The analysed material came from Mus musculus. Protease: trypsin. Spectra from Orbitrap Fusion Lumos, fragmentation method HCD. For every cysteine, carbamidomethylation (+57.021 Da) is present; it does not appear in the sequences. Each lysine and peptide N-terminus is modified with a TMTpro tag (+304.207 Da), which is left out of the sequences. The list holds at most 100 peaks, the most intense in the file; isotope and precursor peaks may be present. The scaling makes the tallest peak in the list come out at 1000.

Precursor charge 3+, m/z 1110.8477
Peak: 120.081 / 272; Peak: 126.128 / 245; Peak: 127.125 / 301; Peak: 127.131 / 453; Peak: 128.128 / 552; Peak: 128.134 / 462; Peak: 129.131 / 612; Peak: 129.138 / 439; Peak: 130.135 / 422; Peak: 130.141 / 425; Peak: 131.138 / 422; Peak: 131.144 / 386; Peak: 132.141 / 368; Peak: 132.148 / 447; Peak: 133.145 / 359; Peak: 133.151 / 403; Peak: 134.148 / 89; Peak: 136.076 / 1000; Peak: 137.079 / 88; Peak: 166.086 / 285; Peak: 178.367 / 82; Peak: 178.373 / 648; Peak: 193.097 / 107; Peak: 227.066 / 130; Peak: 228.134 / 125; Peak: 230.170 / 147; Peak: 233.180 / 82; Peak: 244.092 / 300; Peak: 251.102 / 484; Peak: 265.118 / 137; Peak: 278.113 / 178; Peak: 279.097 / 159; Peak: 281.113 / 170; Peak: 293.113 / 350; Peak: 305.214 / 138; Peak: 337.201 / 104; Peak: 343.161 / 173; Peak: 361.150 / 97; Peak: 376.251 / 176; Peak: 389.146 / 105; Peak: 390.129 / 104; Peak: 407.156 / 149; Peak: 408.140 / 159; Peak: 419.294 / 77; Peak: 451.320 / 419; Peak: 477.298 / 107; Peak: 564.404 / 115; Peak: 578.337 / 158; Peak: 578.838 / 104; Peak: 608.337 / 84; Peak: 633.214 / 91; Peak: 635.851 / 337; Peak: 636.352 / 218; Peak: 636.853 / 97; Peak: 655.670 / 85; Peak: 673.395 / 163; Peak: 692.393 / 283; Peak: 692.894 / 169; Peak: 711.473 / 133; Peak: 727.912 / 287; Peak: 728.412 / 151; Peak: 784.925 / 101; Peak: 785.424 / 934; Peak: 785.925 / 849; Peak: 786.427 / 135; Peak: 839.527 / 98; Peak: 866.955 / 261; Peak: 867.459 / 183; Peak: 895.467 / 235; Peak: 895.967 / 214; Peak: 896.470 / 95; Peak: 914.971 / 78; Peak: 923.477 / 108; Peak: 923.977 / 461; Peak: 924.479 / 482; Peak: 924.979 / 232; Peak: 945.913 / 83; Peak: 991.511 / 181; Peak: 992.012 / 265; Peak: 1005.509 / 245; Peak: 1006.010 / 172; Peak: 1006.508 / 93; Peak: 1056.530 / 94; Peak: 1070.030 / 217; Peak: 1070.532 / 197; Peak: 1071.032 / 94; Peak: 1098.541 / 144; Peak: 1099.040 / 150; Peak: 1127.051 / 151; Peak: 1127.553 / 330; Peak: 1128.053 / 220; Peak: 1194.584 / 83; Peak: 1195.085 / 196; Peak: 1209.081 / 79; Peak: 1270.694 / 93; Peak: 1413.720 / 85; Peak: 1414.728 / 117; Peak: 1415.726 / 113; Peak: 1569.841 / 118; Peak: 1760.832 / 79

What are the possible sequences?
ATMKDDLADYGGYEGGYVQDYEDF [99%]

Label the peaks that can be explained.
immonium F: 120.081
reporter ion: 126.128
reporter ion: 127.125
reporter ion: 127.131
reporter ion: 128.128
reporter ion: 128.134
reporter ion: 129.131
reporter ion: 129.138
reporter ion: 130.135
reporter ion: 130.141
reporter ion: 131.138
reporter ion: 131.144
reporter ion: 132.141
reporter ion: 132.148
reporter ion: 133.145
reporter ion: 133.151
reporter ion: 134.148
immonium Y: 136.076
immonium Y M+1: 137.079
y1: 166.086
internal VQ: 228.134
internal QD: 244.092
internal DY-28: 251.102
internal YE-28: 265.118
internal YGG: 278.113
internal DY: 279.097
y2: 281.113
internal YE: 293.113
intact tag: 305.214
internal VQD: 343.161
b1: 376.251
internal DYE-18: 390.129
internal QDY: 407.156
internal DYE: 408.140
b2: 477.298
b5(2+): 578.337
b5(2+) M+1: 578.838
b3: 608.337
b6(2+): 635.851
b6(2+) M+1: 636.352
b6(2+) M+2: 636.853
b7(2+): 692.393
b7(2+) M+1: 692.894
b8(2+): 727.912
b8(2+) M+1: 728.412
b9(2+): 785.424
b9(2+) M+1: 785.925
b9(2+) M+2: 786.427
b10(2+): 866.955
b10(2+) M+1: 867.459
b11(2+): 895.467
b11(2+) M+1: 895.967
b11(2+) M+2: 896.470
b12-18(2+): 914.971
b12(2+): 923.977
b12(2+) M+1: 924.479
b12(2+) M+2: 924.979
b13(2+): 1005.509
b13(2+) M+1: 1006.010
b13(2+) M+2: 1006.508
b14(2+): 1070.030
b14(2+) M+1: 1070.532
b14(2+) M+2: 1071.032
b15(2+): 1098.541
b15(2+) M+1: 1099.040
b16(2+): 1127.051
b16(2+) M+1: 1127.553
b16(2+) M+2: 1128.053
b6: 1270.694
b9: 1569.841